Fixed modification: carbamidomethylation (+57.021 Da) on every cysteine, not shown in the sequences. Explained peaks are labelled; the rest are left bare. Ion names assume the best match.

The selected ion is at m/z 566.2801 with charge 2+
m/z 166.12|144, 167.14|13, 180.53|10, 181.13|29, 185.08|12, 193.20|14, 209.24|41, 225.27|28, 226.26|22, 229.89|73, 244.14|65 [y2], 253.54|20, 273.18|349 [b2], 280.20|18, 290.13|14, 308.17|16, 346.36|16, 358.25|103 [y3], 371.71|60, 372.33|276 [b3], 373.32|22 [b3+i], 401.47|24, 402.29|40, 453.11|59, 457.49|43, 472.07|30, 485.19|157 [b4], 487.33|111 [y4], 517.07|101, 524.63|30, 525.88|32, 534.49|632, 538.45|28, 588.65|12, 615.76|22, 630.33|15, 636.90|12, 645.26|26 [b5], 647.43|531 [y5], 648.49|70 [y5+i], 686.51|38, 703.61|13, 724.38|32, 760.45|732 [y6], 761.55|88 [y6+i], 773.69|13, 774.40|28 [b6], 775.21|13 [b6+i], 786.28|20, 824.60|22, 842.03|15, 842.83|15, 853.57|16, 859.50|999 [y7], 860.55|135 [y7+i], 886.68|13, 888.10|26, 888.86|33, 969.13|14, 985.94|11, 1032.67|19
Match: [+26.0157]-VM[+15.9949]VICENPK - probable
Modifications: an acetaldehyde adduct on the N-terminus and oxidation on M2; Monoisotopic mass: 1130.5464 Da; Backbone bonds with an ion: 6 of 8; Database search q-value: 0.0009; Protein match: Large ribosomal subunit protein bL36 (rpmJ, P20278); Residues: 23-31; Order not fixed by the main ion series: V1-M2, P8-K9

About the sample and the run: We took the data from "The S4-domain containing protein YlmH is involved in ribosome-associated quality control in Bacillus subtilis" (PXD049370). The sample was sourced from Bacillus subtilis subsp. subtilis str. 168. The study looks for new ribosome rescue factors in Bacillus subtilis and identifies YlmH as a ribosome-associated quality control factor. Proteomics of anti-FLAG pull-downs (YlmH-FLAG, other tagged proteins and an untagged control) confirmed that YlmH co-purifies with 50S ribosomal subunit proteins. The proteins had been digested by trypsin. Data acquired on Q Exactive Plus. Low-resolution MS/MS; allow 0.5 m/z on fragment masses.